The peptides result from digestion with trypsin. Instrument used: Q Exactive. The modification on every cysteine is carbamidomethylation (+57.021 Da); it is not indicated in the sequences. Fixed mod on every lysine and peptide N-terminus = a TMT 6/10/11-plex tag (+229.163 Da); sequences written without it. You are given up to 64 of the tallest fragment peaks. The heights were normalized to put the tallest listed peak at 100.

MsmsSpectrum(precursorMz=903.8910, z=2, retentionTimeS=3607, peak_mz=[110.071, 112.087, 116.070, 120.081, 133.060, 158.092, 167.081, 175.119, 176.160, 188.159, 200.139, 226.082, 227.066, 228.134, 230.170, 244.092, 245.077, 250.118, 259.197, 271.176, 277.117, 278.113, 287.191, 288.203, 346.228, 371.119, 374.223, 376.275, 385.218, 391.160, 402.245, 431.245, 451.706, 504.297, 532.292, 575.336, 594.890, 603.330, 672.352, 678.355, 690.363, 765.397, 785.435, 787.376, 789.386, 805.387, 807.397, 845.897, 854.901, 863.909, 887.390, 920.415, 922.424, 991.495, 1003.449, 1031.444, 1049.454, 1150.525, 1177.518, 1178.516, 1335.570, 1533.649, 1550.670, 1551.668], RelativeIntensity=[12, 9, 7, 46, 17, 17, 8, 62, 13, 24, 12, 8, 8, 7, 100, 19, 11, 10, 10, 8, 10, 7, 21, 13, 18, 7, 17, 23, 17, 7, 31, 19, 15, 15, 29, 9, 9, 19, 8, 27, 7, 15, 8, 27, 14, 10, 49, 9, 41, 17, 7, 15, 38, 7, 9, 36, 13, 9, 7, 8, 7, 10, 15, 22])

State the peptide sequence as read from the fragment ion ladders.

Neutral precursor mass: 1805.767 Da, from m/z 903.8910 at charge 2+.

y fragments, read from the C-terminus, starting with one water and one proton (19.018):
y1 175.119: +156.101 = R
y2 288.203: +113.084 = L/I
y3 402.245: +114.042 = N
y5 678.355: +276.110 = a mass that would fit E + F
y6 807.397: +129.042 = E
y7 922.424: +115.027 = D
End of the y ladder to MH+: 884.35 = an open gap

b series, N-terminal residue first, counted from a proton (1.007):
b1 287.191: +286.184 = G with the terminal +229.16
b2 374.223: +87.032 = S
b3 431.245: +57.022 = G
b4 532.292: +101.047 = T
b5 603.330: +71.038 = A

b 603.330 plus y 922.424 differs from the neutral mass plus two protons by 282.03 = an open gap

These singly charged ions give only part of the sequence: GSGTA(282.03 Da)DE(276.110 Da)NLR. Leu and Ile weigh the same, so both are written L.

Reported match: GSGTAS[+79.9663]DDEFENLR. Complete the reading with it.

The gap of 282.03 is S[+79.9663]D, calculated 282.025.
The gap of 276.110 is FE, calculated 276.111.
Peptide mass: 1805.767 Da (calculated).

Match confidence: 99%
Peak labels: 175.119 (y1); 288.203 (y2); 402.245 (y3); 678.355 (y5); 807.397 (y6); 922.424 (y7); 287.191 (b1); 374.223 (b2); 431.245 (b3); 532.292 (b4); 603.330 (b5); 158.092 (y1-NH3); 271.176 (y2-NH3); 385.218 (y3-NH3); 789.386 (y6-H2O); 1177.518 (y10-H3PO4); 1335.570 (y12-H3PO4); 672.352 (b6-H3PO4); 787.376 (b7-H3PO4); 1031.444 (b9-H3PO4); 1178.516 (b10-H3PO4); 259.197 (a1); 346.228 (a2); 504.297 (a4); 575.336 (a5); 854.901 (precursor-H3PO4^2+); 200.139 (int NL-CO); 226.082 (int EN-H2O); 227.066 (int DE-H2O); 228.134 (int NL); 244.092 (int EN); 245.077 (int DE); 277.117 (int EF); 391.160 (int FEN); 112.087 (R-NH3 immonium); 120.081 (F immonium); 230.170 (intact tag)